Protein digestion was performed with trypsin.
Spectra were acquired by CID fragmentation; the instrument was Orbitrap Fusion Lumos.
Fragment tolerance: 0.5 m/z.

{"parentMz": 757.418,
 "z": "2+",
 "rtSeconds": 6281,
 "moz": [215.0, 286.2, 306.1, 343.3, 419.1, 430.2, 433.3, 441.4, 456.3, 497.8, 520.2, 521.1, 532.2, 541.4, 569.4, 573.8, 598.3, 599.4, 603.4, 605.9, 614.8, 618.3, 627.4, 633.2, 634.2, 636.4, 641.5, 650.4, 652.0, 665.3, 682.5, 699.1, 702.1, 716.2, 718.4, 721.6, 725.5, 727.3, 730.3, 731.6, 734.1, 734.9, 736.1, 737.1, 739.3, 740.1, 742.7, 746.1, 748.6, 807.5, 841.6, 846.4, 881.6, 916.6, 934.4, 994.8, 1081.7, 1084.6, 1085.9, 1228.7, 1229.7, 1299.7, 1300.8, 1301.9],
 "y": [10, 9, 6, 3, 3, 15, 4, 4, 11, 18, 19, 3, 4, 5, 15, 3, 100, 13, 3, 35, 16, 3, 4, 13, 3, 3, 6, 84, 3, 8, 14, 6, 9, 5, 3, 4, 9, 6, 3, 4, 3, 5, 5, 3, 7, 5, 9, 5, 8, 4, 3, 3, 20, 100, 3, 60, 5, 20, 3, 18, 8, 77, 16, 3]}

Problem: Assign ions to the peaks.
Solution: 215.0 y2, 286.2 y3, 433.3 y4, 520.2 y5, 633.2 y6, 916.6 y8, 1084.6 y10, 430.2 b2, 598.3 b4, 881.6 b6, 994.8 b7, 1081.7 b8, 1228.7 b9, 1299.7 b10, 748.6 p-H2O++, 521.1 y5 isotope, 599.4 b4 isotope, 634.2 y6 isotope, 1229.7 b9 isotope, 1300.8 b10 isotope

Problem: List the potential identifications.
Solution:
1) [TMT6plex]-SLPAPWLSM[Oxidation]APV [0.99]

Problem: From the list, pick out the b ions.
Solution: b2, b4, b6, b7, b8, b9 and b10.

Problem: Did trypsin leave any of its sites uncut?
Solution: No site was missed.

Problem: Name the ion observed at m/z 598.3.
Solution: For m/z 598.3, the assignment is b4: the first 4 residues (SLPA), charge 1+.

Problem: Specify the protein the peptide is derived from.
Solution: Alpha-1B-glycoprotein (A1BG, P04217), residues 115 to 126.